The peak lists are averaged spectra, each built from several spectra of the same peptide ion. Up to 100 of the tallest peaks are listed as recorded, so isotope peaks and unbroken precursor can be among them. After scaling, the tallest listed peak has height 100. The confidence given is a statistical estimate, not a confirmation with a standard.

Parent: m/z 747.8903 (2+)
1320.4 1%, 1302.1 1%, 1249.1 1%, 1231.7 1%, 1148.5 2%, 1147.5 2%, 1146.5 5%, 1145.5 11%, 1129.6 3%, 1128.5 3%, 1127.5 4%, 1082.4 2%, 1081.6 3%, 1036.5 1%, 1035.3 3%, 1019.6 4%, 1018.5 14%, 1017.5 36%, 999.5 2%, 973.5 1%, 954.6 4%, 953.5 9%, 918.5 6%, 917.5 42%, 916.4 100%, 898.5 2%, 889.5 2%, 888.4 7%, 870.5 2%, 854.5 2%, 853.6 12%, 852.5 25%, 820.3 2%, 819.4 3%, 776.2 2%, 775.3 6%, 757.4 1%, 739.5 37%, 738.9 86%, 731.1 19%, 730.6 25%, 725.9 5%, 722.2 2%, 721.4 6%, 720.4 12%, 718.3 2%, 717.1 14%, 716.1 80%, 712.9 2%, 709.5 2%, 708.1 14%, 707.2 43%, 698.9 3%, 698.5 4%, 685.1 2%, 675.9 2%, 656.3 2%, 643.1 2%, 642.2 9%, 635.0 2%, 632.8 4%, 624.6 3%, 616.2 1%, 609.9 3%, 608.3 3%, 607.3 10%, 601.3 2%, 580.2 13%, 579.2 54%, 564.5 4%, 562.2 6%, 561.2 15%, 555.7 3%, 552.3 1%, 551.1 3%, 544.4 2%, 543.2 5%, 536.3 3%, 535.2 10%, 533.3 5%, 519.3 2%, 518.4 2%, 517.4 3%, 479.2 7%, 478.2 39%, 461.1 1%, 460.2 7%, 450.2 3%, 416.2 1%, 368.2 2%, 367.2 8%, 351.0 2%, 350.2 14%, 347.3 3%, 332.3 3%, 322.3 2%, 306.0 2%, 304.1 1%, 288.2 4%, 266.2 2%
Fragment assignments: 347.3 [y3], 350.2 [b3], 450.2 [a4], 478.2 [b4], 479.2 [b4 M+1], 561.2 [b5-H2O], 579.2 [b5], 580.2 [b5 M+1], 607.3 [y5], 608.3 [y5 M+1], 642.2 [y11^2], 720.4 [y6], 721.4 [y6 M+1], 738.9 [p-H2O^2], 775.3 [b7], 776.2 [b7 M+1], 819.4 [y7], 820.3 [y7 M+1], 888.4 [b8], 889.5 [b8 M+1], 916.4 [y8], 917.5 [y8 M+1], 1017.5 [y9], 1018.5 [y9 M+1], 1127.5 [y10-H2O], 1145.5 [y10], 1146.5 [y10 M+1], 1148.5 [b10]
Likeliest peptide: Q[-17.0265]THQTPVIM[+15.9949]LTAR
Reliability: 99%
Could also be: none
Modified residues: cyclisation to pyroglutamate on Q1 and oxidation on M9
Molecular formula: C64H107N19O20S
Theoretical neutral mass: 1493.7660 Da
Cleavages seen: 8 of 12
Order not shown by the fragments: Q1-T2, M9-L10, T11-R13

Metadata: Species: Escherichia coli. The technique used to fragment the peptides was CID. Fragment tolerance: 0.5 m/z.